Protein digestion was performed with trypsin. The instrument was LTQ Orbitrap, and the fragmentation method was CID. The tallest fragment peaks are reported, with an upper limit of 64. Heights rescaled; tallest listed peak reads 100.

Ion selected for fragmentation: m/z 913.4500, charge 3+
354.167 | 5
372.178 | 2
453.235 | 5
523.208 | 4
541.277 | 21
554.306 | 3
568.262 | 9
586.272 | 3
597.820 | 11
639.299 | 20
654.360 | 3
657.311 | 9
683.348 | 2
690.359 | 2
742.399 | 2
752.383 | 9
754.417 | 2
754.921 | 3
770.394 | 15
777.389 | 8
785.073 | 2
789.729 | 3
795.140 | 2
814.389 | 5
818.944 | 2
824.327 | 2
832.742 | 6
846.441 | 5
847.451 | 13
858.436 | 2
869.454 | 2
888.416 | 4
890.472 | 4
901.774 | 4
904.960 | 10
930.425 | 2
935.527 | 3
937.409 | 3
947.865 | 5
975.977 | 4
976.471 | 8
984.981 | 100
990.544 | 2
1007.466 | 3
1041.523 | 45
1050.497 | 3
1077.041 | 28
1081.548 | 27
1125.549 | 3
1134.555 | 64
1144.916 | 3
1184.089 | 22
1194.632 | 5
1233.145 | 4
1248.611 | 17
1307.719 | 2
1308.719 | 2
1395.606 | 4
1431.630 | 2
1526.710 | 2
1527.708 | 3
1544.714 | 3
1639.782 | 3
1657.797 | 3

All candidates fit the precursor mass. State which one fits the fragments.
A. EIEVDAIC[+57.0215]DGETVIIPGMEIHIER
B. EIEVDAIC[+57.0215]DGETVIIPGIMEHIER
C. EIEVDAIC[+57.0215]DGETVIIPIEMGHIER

Option: B; peptide: EIEVDAIC[+57.0215]DGETVIIPGIMEHIER.

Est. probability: 0.99
Matched peaks: y4 (554.306), y5 (683.348), y6 (814.389), y9 (1081.548), y9++ (541.277), y10 (1194.632), y10++ (597.820), y11 (1307.719), y11++ (654.360), y13++ (754.417), y14++ (818.944), y15++ (847.451), y16++ (904.960), y17++ (984.981), y18++ (1041.523), y19++ (1077.041), y20++ (1134.555), y21++ (1184.089), y21+++ (789.729), y22++ (1248.611), y22+++ (832.742), b3 (372.178), b5 (586.272), b6 (657.311), b7 (770.394), b8 (930.425), b13 (1431.630), b14 (1544.714), b15 (1657.797), y17-H2O++ (975.977), y17-NH3++ (976.471), y20-H2O++ (1125.549), b3-H2O (354.167), b4-H2O (453.235), b5-H2O (568.262), b6-H2O (639.299), b7-H2O (752.383), b14-H2O (1526.710), b15-H2O (1639.782), a7 (742.399), y13++ 13C (754.921), y11 13C (1308.719), b14-H2O 13C (1527.708)